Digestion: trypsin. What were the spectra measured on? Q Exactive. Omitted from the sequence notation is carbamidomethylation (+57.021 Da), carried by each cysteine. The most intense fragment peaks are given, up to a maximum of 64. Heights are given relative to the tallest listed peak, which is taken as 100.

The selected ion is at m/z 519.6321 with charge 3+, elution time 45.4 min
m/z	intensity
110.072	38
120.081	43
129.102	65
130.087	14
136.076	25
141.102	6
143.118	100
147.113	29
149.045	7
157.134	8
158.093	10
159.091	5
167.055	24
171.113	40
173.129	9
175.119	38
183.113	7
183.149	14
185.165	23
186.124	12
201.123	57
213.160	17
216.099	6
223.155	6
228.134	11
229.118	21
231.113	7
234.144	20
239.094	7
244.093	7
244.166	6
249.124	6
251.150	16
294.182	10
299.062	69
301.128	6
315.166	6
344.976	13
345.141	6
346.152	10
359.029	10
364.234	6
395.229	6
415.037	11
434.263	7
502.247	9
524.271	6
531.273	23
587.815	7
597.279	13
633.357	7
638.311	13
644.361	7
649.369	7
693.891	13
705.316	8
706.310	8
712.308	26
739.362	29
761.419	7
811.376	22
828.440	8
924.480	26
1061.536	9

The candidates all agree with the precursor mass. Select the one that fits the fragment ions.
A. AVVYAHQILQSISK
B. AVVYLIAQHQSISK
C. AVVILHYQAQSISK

AVVILHYQAQSISK, option C. The b and y ion matches total 6 for A, 6 for B and 12 for C.

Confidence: 0.99
Marked peaks:
ion	m/z
y1	147.113
y2	234.144
y4	434.263
y6	633.357
y7	761.419
y8	924.480
y9	1061.536
y9 2+	531.273
y10 2+	587.815
y11 2+	644.361
y12 2+	693.891
b2	171.113
y1-H2O	129.102
y1-NH3	130.087
a2	143.118
int ILH	364.234
immonium H	110.072
immonium Y	136.076